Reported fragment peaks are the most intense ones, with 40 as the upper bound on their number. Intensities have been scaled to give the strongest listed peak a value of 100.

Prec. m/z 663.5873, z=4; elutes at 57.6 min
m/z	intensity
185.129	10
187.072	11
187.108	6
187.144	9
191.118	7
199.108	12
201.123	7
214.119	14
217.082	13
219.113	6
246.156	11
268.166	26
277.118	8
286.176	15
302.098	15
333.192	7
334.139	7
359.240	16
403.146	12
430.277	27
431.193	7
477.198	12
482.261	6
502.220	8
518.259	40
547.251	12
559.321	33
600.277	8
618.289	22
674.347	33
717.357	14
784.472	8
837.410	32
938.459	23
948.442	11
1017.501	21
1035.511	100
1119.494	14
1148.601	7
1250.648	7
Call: AAAFEGAVTDADVLATLPTYDEAIAR
Chance of being right: 0.99
Mods: none; Bonds covered: 14 of 25; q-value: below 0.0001; Protein: Large ribosomal subunit protein uL10 (rplJ, B6ENR5); Protein positions: 110-135; Observed mass: 2650.320 Da; Order taken from the database: F4-G6, T9-D12, V13-T16, A25-R26
Marked peaks: 246.156 (y2+); 359.240 (y3+); 430.277 (y4+); 559.321 (y5+); 674.347 (y6+); 837.410 (y7+); 938.459 (y8+); 1035.511 (y9+); 518.259 (y9++); 1148.601 (y10+); 214.119 (b3+); 547.251 (b6+); 618.289 (b7+); 717.357 (b8+); 1119.494 (b12+); 1017.501 (y9-H2O+); 600.277 (b7-H2O+); 185.129 (int LA); 187.072 (int EG); 191.118 (int AF-CO); 199.108 (int PT); 201.123 (int VT); 217.082 (int TD); 219.113 (int AF); 268.166 (int LAT-H2O); 277.118 (int FE); 286.176 (int LAT); 302.098 (int DAD); 334.139 (int FEG); 403.146 (int TDAD); 477.198 (int PTYD)

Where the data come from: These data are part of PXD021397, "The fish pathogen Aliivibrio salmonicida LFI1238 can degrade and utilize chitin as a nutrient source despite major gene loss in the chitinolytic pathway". The biological source of the sample is Aliivibrio salmonicida LFI1238. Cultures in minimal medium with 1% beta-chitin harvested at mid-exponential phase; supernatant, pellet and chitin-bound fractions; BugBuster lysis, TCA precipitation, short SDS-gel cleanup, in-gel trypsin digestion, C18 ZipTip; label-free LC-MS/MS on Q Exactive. The sample: strain: LFI1238; medium: minimal medium with 1% beta-chitin as sole carbon source; time: mid-exponential phase. The protease here was trypsin. Instrument: Q Exactive, HCD.